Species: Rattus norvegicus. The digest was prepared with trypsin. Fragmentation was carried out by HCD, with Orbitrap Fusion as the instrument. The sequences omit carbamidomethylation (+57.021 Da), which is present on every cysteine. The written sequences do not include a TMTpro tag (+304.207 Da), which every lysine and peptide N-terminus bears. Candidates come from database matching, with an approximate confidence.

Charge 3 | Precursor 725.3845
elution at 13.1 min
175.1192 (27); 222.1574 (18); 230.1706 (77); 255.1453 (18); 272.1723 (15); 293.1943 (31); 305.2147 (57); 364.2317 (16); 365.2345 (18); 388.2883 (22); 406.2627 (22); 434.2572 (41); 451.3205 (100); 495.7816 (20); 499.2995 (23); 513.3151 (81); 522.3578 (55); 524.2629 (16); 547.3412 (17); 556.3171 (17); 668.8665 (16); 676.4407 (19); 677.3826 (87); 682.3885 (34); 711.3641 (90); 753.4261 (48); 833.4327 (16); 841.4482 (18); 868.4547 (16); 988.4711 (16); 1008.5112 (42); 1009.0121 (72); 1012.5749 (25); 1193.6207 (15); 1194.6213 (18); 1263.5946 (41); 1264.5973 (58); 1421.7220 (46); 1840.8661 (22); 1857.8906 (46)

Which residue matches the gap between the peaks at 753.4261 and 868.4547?
The step is 115.0286; aspartate (D) has residue mass 115.0269 and matches it.

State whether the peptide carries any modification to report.
Nope.

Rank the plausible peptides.
ELRGTESTQDACAK
Estimated probability: 0.99

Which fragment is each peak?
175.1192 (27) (n/a); 222.1574 (18) (n/a); 230.1706 (77) (n/a); 255.1453 (18) (n/a); 272.1723 (15) (n/a); 293.1943 (31) (n/a); 305.2147 (57) (cleaved tag); 364.2317 (16) (n/a); 365.2345 (18) (n/a); 388.2883 (22) (n/a); 406.2627 (22) (a1); 434.2572 (41) (b1); 451.3205 (100) (y1); 495.7816 (20) (b6 2+); 499.2995 (23) (n/a); 513.3151 (81) (n/a); 522.3578 (55) (y2); 524.2629 (16) (n/a); 547.3412 (17) (b2); 556.3171 (17) (n/a); 668.8665 (16) (n/a); 676.4407 (19) (n/a); 677.3826 (87) (n/a); 682.3885 (34) (y3); 711.3641 (90) (b10 2+); 753.4261 (48) (y4); 833.4327 (16) (n/a); 841.4482 (18) (n/a); 868.4547 (16) (y5); 988.4711 (16) (n/a); 1008.5112 (42) (n/a); 1009.0121 (72) (n/a); 1012.5749 (25) (n/a); 1193.6207 (15) (n/a); 1194.6213 (18) (n/a); 1263.5946 (41) (n/a); 1264.5973 (58) (n/a); 1421.7220 (46) (b10); 1840.8661 (22) (n/a); 1857.8906 (46) (n/a)

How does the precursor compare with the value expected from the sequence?
Calculation gives m/z 725.3838, hence an error of +1.0 ppm.

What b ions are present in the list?
b1, b2, b6 and b10.